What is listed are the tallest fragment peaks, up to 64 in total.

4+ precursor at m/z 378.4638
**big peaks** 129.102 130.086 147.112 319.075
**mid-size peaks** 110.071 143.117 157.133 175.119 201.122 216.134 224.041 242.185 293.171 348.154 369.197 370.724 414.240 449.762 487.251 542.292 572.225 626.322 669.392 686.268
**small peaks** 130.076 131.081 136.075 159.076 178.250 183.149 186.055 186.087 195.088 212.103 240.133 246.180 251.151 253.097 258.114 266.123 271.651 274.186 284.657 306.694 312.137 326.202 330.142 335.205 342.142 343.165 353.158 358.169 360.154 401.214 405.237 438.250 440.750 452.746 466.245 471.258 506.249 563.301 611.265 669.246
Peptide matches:
#1 ALKNDAASAGHISKK, 99%
PTMs: none
Molecular formula: C64H111N21O21
Precursor mass error: -0.2 ppm
Matched intensity: 60%
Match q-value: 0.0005
Precursor neutral mass: 1509.826 Da
Order not shown by the fragments: A1-D5, H11-K14
Annotation:
110.07,immonium H
129.10,y1-H2O
130.09,y1-NH3
131.08,AS-CO internal
147.11,y1
157.13,a2
159.08,AS internal
195.09,GH internal
201.12,IS internal
216.13,SK internal
242.19,LK internal
251.15,HI internal
266.12,AGH internal
271.65,b5 2+
306.69,y5 2+
326.20,y6-H2O 2+
335.21,y6 2+
353.16,SAGH internal
358.17,KND internal
370.72,y7 2+
405.24,y8-H2O 2+
414.24,y8 2+
440.75,y9-H2O 2+
449.76,y9 2+
471.26,LKND internal
542.29,b5

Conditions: The sample: organism: Saccharomyces cerevisiae. The digest was prepared with trypsin. The experiment used HCD for fragmentation.